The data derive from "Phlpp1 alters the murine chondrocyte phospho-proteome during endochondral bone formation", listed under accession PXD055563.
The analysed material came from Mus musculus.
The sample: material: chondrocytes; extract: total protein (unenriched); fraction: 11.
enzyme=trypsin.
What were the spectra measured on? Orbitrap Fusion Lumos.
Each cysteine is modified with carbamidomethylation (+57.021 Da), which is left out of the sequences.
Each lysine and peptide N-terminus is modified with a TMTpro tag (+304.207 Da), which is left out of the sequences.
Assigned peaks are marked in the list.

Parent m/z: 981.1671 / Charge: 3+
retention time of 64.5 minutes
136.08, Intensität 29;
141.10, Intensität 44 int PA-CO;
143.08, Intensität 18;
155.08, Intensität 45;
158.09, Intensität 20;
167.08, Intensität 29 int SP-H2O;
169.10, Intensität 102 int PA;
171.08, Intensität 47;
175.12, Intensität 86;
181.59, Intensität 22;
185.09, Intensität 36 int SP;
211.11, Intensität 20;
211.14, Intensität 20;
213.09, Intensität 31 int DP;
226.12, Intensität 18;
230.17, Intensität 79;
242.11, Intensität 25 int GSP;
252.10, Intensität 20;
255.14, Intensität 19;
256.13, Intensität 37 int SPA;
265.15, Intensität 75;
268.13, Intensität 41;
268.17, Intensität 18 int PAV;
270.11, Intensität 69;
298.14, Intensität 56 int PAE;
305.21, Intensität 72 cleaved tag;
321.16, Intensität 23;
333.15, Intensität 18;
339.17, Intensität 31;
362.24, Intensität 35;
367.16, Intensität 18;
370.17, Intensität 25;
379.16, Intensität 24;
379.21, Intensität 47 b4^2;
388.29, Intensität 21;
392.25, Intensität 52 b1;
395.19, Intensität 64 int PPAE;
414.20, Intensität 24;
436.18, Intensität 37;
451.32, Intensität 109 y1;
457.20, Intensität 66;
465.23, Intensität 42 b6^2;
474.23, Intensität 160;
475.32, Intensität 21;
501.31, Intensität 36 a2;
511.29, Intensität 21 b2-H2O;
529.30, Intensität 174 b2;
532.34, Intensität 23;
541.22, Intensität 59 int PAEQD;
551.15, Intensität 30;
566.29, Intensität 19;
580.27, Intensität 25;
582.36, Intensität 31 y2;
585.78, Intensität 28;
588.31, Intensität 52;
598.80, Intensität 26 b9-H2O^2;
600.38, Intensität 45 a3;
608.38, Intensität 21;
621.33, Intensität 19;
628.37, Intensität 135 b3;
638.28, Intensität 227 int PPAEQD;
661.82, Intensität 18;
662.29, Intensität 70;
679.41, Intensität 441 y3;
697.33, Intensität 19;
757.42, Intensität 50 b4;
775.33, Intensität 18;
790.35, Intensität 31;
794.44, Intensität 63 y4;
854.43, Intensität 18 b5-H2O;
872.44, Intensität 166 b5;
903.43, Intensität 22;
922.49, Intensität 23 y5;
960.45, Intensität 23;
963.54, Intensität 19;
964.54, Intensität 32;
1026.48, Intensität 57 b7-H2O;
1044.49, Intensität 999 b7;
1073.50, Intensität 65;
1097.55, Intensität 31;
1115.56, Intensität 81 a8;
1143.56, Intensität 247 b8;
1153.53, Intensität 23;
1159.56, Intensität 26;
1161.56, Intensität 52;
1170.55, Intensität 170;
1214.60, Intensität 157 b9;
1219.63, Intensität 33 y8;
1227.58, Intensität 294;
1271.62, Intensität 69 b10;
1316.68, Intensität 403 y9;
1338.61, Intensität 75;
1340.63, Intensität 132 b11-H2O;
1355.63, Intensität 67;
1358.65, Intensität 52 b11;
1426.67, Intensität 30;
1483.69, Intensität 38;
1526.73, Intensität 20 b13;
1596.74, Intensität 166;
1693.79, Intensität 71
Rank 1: SHVEDGDVAGSPAVPPAEQDPMK
Match probability: 0.99
Calculated monoisotopic mass: 2940.4784 Da
Share of listed intensity explained: 63%
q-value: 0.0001
Source protein: Ribosome-binding protein 1 (Rrbp1, Q99PL5)
Species: Mus musculus
Observed mass: 2940.479 Da
Order not fixed by the main ion series: P12-A13, P16-E18